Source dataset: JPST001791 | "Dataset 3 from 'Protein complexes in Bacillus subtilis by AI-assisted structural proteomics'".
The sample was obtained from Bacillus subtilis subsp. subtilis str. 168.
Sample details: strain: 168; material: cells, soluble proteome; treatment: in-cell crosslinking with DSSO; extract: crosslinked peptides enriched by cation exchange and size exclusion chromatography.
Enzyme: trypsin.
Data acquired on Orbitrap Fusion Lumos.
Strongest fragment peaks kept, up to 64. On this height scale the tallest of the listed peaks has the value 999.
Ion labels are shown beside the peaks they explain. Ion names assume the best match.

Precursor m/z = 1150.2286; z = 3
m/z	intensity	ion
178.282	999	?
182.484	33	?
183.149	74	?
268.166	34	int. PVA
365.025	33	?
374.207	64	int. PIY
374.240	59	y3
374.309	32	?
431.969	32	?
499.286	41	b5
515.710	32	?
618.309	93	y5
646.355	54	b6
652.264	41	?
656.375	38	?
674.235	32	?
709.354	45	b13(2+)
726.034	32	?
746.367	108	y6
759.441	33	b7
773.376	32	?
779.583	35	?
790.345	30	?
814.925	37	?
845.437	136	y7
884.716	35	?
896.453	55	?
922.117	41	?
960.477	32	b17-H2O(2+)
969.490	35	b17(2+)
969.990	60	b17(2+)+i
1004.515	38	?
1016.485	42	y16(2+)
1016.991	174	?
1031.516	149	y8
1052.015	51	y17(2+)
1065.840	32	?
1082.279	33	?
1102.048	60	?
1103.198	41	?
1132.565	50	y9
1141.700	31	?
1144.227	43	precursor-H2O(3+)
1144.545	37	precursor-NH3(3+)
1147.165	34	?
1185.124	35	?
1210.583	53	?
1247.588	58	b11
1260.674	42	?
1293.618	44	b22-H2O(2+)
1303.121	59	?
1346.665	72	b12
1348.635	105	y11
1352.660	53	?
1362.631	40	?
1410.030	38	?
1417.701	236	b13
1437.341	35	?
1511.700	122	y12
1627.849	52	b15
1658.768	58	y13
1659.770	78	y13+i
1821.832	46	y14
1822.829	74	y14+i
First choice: KAEGIFIDEM[Oxidation]PVAPIYFYTDTWVQDENLK [99%]
PTMs: oxidation on M10; Molecular formula: C160H234N34O49S; Monoisotopic mass: 3447.6585 Da; Cleavages seen: 16 of 28; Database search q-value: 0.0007; Source protein: Oligopeptide-binding protein OppA (oppA, P24141); Residues: 499-527; Observed mass: 3447.664 Da